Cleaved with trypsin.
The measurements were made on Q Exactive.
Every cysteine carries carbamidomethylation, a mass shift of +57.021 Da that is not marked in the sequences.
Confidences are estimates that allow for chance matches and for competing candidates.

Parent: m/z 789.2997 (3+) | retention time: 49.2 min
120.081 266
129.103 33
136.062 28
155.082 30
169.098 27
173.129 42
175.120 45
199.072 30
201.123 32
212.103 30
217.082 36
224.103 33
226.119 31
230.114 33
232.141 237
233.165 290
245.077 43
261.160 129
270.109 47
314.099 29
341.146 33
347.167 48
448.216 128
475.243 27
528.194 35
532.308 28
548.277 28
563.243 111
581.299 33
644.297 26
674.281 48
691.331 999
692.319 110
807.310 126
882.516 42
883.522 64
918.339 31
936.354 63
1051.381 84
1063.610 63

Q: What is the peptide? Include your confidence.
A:
1. FLESAAADVS[Phospho]DEDEDEDTDGR, 90%
2. FLES[Phospho]AAADVSDEDEDEDTDGR, 5%
Localization is not certain.

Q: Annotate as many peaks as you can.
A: 175.120 is y1, 232.141 is y2, 347.167 is y3, 448.216 is y4, 563.243 is y5, 807.310 is y7, 936.354 is y8, 1051.381 is y9, 261.160 is b2, 548.277 is b5, 918.339 is y8-H2O, 233.165 is a2, 199.072 is ES-H2O internal, 212.103 is SAA-H2O internal, 217.082 is ES internal, 230.114 is SAA internal, 245.077 is DE internal, 120.081 is imm. F